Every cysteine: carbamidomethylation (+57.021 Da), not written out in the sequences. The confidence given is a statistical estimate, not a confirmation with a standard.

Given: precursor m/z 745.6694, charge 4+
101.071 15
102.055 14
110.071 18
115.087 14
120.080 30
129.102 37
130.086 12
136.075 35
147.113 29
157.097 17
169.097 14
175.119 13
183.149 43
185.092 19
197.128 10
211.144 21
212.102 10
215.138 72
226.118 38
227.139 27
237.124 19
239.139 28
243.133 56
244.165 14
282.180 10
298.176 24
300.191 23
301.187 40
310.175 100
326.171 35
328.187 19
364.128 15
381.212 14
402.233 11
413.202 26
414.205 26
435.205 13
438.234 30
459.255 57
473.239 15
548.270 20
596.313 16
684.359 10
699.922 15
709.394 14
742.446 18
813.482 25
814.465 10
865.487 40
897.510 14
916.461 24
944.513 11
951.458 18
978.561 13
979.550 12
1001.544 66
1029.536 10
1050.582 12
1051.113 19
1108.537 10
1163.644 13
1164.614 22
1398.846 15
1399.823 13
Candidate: LESPIDPQPLSFKEPPLLLGVLHPNTK - good, 90%
PTMs: none
Elemental formula: C139H223N33O39
Intensity explained: 40%
Backbone bonds with an ion: 8 of 26
Source protein: Adipocyte plasma membrane-associated protein (APMAP, Q9HDC9)
Position in protein: 61-87
Organism: Homo sapiens
Neutral mass: 2978.648 Da
Order not shown by the fragments: L1-E2, S3-E14, P15-L18, G20-V21, P24-T26
Ions assigned:
101.071 15 imm Q
102.055 14 imm E
110.071 18 imm H
115.087 14 ?
120.080 30 imm F
129.102 37 y1-H2O
130.086 12 y1-NH3
136.075 35 ?
147.113 29 y1
157.097 17 ?
169.097 14 ?
175.119 13 ?
183.149 43 ?
185.092 19 ?
197.128 10 ?
211.144 21 ?
212.102 10 ?
215.138 72 a2
226.118 38 ?
227.139 27 ?
237.124 19 ?
239.139 28 ?
243.133 56 b2
244.165 14 ?
282.180 10 ?
298.176 24 internal SPI
300.191 23 ?
301.187 40 ?
310.175 100 ?
326.171 35 internal PID
328.187 19 ?
364.128 15 ?
381.212 14 ?
402.233 11 ?
413.202 26 internal SPID
414.205 26 ?
435.205 13 ?
438.234 30 ?
459.255 57 y4
473.239 15 ?
548.270 20 ?
596.313 16 y5
684.359 10 ?
699.922 15 y13 2+
709.394 14 y6
742.446 18 ?
813.482 25 ?
814.465 10 ?
865.487 40 y8
897.510 14 ?
916.461 24 ?
944.513 11 ?
951.458 18 ?
978.561 13 y9
979.550 12 ?
1001.544 66 b18 2+
1029.536 10 ?
1050.582 12 ?
1051.113 19 ?
1108.537 10 ?
1163.644 13 ?
1164.614 22 ?
1398.846 15 y13
1399.823 13 ?

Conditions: Source organism: Homo sapiens. Conditions of this sample: run type: fraction series; material: post-mortem brain tissue; clinical group: dementia; fraction: ERLIC fraction 04. Fragmentation used: HCD.